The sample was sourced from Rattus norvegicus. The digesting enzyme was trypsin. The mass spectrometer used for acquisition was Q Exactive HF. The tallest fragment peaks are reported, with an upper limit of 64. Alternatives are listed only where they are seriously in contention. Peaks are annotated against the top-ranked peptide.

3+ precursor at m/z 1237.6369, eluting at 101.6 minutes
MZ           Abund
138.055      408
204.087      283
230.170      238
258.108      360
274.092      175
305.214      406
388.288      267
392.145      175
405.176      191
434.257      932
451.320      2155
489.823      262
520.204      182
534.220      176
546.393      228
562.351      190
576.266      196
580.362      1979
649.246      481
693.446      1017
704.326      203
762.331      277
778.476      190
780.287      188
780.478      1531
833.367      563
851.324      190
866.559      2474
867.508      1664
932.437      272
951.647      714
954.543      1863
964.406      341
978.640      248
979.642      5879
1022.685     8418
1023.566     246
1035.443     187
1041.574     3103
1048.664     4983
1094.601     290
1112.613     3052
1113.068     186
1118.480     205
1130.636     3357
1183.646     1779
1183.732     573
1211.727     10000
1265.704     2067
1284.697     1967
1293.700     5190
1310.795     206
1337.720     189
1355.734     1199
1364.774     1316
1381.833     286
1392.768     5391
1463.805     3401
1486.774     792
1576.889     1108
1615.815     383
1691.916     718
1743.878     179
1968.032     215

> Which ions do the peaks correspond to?
  258.108 int(EQ)
  305.214 cleaved tag
  392.145 int(DFE)
  405.176 int(FEQ)
  434.257 b1
  451.320 y1
  520.204 int(DFEQ)
  534.220 int(FEQE)
  546.393 int(K[TMTpro]L)
  562.351 y2-H2O
  580.362 y2
  693.446 y3
  780.478 y4
  866.559 b2
  867.508 y5
  951.647 a3
  954.543 y6
  979.642 b3
  1023.566 y7-H2O
  1041.574 y7
  1094.601 y8-H2O
  1112.613 y8
  1113.068 b13²⁺
  1130.636 b4
  1183.646 y9
  1265.704 a5
  1284.697 y10
  1293.700 b5
  1337.720 y11-H2O
  1355.734 y11
  1364.774 a6
  1392.768 b6
  1463.805 b7
  1486.774 y12
  1576.889 b8
  1615.815 y13
  1691.916 b9
  1743.878 y14
  1968.032 b11

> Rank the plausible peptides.
[TMTpro]-EK[TMTpro]LC[Trioxidation]YVALDFEQEMATAASSSSLEK[TMTpro] - fairly confident, 90%

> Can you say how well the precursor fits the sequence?
With a calculated m/z of 1237.6369, the error comes to 0.0 ppm.

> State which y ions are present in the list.
y1, y2, y3, y4, y5, y6, y7, y8, y9, y10, y11, y12, y13 and y14.

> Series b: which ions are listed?
b1, b2, b3, b4, b5, b6, b7, b8, b9, b11 and b13.